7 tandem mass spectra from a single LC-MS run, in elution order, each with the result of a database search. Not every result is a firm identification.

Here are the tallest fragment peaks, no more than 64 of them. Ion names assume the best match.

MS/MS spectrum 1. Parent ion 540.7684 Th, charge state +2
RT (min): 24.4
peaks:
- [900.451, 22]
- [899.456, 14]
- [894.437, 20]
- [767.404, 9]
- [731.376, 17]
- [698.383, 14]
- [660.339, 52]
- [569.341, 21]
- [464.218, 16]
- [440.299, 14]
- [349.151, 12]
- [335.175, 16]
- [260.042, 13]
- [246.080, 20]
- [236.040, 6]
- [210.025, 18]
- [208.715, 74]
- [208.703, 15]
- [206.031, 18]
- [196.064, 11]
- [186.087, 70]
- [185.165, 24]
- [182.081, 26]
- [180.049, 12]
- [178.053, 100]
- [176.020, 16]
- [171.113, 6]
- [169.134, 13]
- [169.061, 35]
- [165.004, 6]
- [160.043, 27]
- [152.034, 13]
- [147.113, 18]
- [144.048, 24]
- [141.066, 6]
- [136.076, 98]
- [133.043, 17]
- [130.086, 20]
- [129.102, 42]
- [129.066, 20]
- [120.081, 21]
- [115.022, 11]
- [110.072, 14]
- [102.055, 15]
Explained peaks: [(147.113, "y1 +K"), (335.175, "y3 +GM"), (464.218, "y4 +E"), (660.339, "y6 +PV"), (731.376, "y7 +A"), (894.437, "y8 +Y"), (186.087, "b2 +GQ"), (349.151, "b3 +Y"), (129.102, "y1-H2O"), (130.086, "y1-NH3"), (169.061, "b2-NH3"), (102.055, "imm. E"), (136.076, "imm. Y")]
Matches: {"GQYAPVEGMK picked at isotope +1": "90%"}
Calculated mass: 1078.5117 Da; Bond coverage: 6 of 9; Precursor neutral mass: 1079.522 Da (M+1 peak)

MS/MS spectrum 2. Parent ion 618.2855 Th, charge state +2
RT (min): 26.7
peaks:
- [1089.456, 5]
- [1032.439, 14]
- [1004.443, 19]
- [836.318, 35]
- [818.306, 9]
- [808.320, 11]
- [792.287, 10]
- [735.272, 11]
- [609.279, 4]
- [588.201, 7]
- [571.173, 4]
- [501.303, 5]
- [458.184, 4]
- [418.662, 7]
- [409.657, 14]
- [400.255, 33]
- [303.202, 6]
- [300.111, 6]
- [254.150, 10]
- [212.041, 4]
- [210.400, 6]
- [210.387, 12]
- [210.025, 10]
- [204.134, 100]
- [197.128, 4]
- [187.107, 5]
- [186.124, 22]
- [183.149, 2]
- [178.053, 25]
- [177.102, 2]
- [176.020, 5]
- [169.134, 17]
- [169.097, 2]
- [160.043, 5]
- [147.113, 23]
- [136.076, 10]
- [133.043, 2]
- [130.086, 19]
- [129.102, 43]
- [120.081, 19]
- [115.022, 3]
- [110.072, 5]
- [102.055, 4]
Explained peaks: [(147.113, "y1 +K"), (204.134, "y2 +G"), (303.202, "y3 +V"), (400.255, "y4 +P"), (501.303, "y5 +T"), (300.111, "b2 +C[Pyro-carbamidomethyl]R"), (588.201, "b5 +C[Carbamidomethyl]GA"), (735.272, "b6 +F"), (836.318, "b7 +T"), (418.662, "b7++"), (1032.439, "b9 +PV"), (1089.456, "b10 +G"), (129.102, "y1-H2O"), (130.086, "y1-NH3"), (186.124, "y2-H2O"), (187.107, "y2-NH3"), (571.173, "b5-NH3"), (818.306, "b7-H2O"), (409.657, "b7-H2O++"), (458.184, "b8-H2O++"), (808.320, "a7"), (1004.443, "a9"), (609.279, "precursor-H2O++"), (169.134, "int PV-CO"), (197.128, "int PV"), (254.150, "int PVG"), (120.081, "imm. F"), (133.043, "imm. C(cam)")]
Matches: {"C[Pyro-carbamidomethyl]RC[Carbamidomethyl]GAFTPVGK": "75%"}
Precursor neutral mass: 1234.556 Da

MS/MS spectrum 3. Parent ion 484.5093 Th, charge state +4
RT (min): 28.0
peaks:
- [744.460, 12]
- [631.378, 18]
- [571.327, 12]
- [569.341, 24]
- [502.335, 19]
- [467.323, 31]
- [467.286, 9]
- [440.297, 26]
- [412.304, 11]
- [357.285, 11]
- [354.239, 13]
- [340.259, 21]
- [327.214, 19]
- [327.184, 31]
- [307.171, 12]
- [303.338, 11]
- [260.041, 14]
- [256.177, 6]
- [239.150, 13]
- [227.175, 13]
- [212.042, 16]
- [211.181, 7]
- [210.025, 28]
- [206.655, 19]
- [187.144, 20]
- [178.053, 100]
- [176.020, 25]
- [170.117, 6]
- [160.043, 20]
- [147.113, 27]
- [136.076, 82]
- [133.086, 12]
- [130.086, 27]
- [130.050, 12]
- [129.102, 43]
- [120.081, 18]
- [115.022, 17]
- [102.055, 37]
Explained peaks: [(147.113, "y1 +K"), (502.335, "y4 +GK[Carbamidomethyl]I"), (631.378, "y5 +E"), (744.460, "y6 +L"), (256.177, "b2 +VR"), (327.214, "b3 +A"), (440.297, "b4 +L"), (569.341, "b5 +E"), (129.102, "y1-H2O"), (130.086, "y1-NH3"), (239.150, "b2-NH3"), (120.081, "b2-NH3++"), (412.304, "a4"), (102.055, "imm. E"), (136.076, "imm. Y")]
Matches: {"VRALEESNYELEGK[Carbamidomethyl]IK": "70%"}
Precursor neutral mass: 1934.008 Da

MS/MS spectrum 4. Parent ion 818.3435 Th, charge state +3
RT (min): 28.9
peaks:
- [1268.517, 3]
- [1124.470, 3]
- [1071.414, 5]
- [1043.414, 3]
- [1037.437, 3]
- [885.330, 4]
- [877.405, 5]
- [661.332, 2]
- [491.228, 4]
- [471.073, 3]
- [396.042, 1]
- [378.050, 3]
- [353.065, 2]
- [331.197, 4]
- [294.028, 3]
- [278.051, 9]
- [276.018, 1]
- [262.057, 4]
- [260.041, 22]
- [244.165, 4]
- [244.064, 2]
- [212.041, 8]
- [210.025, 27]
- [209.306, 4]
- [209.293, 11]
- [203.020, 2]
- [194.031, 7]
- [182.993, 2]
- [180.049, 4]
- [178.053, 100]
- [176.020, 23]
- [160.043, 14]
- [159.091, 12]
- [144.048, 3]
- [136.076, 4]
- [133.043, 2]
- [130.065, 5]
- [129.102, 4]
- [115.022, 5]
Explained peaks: [(244.165, "y2 +PK"), (331.197, "y3 +S"), (491.228, "y4 +C[Carbamidomethyl]"), (661.332, "y6 +AV"), (877.405, "y8 +SE"), (1037.437, "y9 +C[Carbamidomethyl]"), (1124.470, "y10 +S"), (1268.517, "y12 +GS"), (885.330, "b7"), (1071.414, "b8 +W"), (129.102, "y1-H2O"), (1043.414, "a8"), (133.043, "imm. C(cam)"), (136.076, "imm. Y"), (159.091, "imm. W")]
Matches: {"YRTC[Carbamidomethyl]C[Carbamidomethyl]SGWIGSSC[Carbamidomethyl]SEAVC[Carbamidomethyl]SPK picked at isotope +1": "99%"}
Calculated mass: 2451.0076 Da; Bond coverage: 10 of 20; Precursor neutral mass: 2452.009 Da (M+1 peak)

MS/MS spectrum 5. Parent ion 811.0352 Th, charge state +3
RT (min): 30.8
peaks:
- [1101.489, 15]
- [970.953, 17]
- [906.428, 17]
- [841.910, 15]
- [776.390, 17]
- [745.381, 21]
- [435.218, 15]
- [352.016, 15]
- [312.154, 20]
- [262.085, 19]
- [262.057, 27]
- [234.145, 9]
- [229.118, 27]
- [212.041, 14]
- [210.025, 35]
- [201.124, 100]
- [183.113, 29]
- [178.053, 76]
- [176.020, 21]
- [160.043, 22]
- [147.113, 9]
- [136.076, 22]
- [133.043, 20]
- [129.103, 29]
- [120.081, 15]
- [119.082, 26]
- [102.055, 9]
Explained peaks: [(147.113, "y1 +K"), (234.145, "y2 +S"), (435.218, "y4 +SN"), (745.381, "y7 +PVN"), (776.390, "y14++"), (841.910, "y15++ +M"), (906.428, "y16++ +E"), (970.953, "y17++ +E"), (1101.489, "y19++ +TC[Carbamidomethyl]"), (229.118, "b2 +EV"), (129.103, "y1-H2O"), (312.154, "b3-H2O"), (102.055, "a1"), (201.124, "a2"), (262.085, "int TC[Carbamidomethyl]"), (120.081, "imm. F"), (133.043, "imm. C(cam)")]
Matches: {"EVTC[Carbamidomethyl]EEMTSVRFSEPVNSNSK picked at isotope +1": "90%"}
Calculated mass: 2429.0839 Da; Bond coverage: 9 of 20; Precursor neutral mass: 2430.084 Da (M+1 peak)

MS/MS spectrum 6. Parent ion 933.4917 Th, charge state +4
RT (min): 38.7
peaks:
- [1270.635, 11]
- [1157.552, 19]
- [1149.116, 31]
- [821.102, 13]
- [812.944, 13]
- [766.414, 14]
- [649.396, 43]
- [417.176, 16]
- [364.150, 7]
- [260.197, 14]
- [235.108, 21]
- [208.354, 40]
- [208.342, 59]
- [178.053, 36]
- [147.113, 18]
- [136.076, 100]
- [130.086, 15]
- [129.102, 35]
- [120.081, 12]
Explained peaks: [(147.113, "y1 +K"), (260.197, "y2 +L"), (649.396, "y12++"), (812.944, "y15++ +PDD"), (1149.116, "y22++"), (766.414, "y22+++"), (364.150, "b3 +DFT"), (1157.552, "b11"), (1270.635, "b12 +I"), (129.102, "y1-H2O"), (130.086, "y1-NH3"), (417.176, "b4-H2O"), (235.108, "a2"), (120.081, "imm. F"), (136.076, "imm. Y")]
Matches: {"DFTAIHTGSINIYPSSSSVKPDDVRPTATGIELLK picked at isotope +1": "60%"}
Precursor neutral mass: 3729.938 Da (M+1 peak)

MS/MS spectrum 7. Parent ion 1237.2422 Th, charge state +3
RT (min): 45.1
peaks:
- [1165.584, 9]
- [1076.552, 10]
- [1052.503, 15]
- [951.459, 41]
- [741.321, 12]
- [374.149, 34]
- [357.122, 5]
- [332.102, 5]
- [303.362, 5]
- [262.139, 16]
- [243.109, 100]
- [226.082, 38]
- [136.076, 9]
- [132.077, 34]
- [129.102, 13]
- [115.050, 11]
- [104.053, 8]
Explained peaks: [(262.139, "y2 +DK"), (741.321, "y6"), (951.459, "y8 +PL"), (1052.503, "y9 +T"), (1165.584, "y10 +L"), (243.109, "b2 +NQ"), (374.149, "b3 +M"), (129.102, "y1-H2O"), (226.082, "b2-NH3"), (357.122, "b3-NH3"), (115.050, "int GG"), (332.102, "int C[Carbamidomethyl]GGG"), (104.053, "imm. M"), (136.076, "imm. Y")]
Matches: {"NQMC[Carbamidomethyl]GGGWYNNLYASGITVEEAKLTPLGC[Carbamidomethyl]YVDK picked at isotope +1": "55%"}
Precursor neutral mass: 3708.705 Da (M+1 peak)

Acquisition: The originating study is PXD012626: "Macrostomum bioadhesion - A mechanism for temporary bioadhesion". Derived from Macrostomum lignano. Conditions of this sample: strain: DV1; material: adhesive footprints. The protease used was trypsin. Instrument: Q Exactive, HCD.